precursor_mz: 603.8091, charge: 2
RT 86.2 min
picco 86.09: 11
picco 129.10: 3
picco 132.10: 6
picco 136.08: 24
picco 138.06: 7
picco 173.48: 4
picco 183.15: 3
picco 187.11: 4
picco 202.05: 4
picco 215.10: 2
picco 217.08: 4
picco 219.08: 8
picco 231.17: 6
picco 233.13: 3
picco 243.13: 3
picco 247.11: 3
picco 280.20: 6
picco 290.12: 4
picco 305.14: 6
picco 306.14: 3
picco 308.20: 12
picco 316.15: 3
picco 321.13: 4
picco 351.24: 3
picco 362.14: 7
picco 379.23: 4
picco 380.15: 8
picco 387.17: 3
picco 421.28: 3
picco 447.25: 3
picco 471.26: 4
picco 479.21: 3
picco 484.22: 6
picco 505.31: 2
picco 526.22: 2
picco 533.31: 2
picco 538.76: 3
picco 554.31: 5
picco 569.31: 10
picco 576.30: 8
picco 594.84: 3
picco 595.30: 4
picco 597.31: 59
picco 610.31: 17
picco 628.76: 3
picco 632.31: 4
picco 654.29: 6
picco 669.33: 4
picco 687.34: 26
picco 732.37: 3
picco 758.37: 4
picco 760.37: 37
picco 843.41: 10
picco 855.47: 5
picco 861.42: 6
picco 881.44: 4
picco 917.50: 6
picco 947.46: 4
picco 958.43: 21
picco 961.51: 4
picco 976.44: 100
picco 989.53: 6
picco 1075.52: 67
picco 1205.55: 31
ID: AM[Oxidation]APPIYTDVL
ID confidence: very strong
Chemical formula: C55H87N11O17S | Theoretical neutral mass: 1205.6002 Da | Precursor error: +2.8 ppm | Bonds covered: 9 of 10 | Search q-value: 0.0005 | Measured neutral mass: 1205.604 Da | Order taken from the database: A1-M2
Matched peaks:
- 132.10: y1
- 231.17: y2
- 447.25: y4
- 610.31: y5
- 917.50: y8
- 219.08: b2
- 290.12: b3
- 387.17: b4
- 484.22: b5
- 597.31: b6
- 760.37: b7
- 861.42: b8
- 976.44: b9
- 1075.52: b10
- 533.31: b6-CH4SO
- 843.41: b8-H2O
- 958.43: b9-H2O
- 569.31: a6
- 732.37: a7
- 187.11: internal DV-CO
- 215.10: internal DV
- 217.08: internal TD
- 308.20: internal PPI
- 316.15: internal TDV
- 362.14: internal YTD-H2O
- 379.23: internal APPI
- 380.15: internal YTD
- 471.26: internal PPIY
- 479.21: internal YTDV
- 687.34: internal PPIYTD
- 86.09: immonium L/I
- 136.08: immonium Y

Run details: Taxon: Homo sapiens. Sample conditions: run type: fraction series; strain: SK-N-MC expressing HLA-A*02:01; material: cells; health: Ewing sarcoma; treatment: untreated; extract: HLA class I peptides (bb7.2 immunoprecipitation); fraction: 9. The spectra come from peptides that were not subjected to protease digestion. The instrument used was Orbitrap Fusion.